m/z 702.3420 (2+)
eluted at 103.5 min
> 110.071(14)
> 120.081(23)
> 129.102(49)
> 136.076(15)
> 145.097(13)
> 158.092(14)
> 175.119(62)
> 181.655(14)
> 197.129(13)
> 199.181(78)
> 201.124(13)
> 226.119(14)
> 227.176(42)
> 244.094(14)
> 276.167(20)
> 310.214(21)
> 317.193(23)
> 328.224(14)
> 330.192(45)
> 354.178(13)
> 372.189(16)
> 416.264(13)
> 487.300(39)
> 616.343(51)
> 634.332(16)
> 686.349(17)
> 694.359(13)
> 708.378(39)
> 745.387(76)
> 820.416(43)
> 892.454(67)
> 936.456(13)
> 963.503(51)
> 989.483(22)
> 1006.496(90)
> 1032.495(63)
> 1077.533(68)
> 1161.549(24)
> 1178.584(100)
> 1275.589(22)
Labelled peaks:
y1+ 175.12
y5+ 634.33
y6+ 820.42
y8+ 1032.50
y9+ 1161.55
y10+ 1275.59
b3+ 372.19
y1-NH3+ 158.09
b2-NH3+ 226.12
b3-H2O+ 354.18
Call: KNEPDWMLQSR
Confidence: confident, 99%
Chemical formula: C60H94N18O19S; Share of listed intensity explained: 21%; Source protein: Iron-sulfur cluster assembly SufBD family protein Rv1461 (Rv1461, P9WFP7); Taxon: Mycobacterium tuberculosis; Observed mass: 1402.669 Da; Residues the ladder does not order: P4-D5, M7-S10

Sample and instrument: The sample comes from Mycobacterium tuberculosis H37Rv. enzyme=trypsin. The experiment used Orbitrap Eclipse as its mass spectrometer.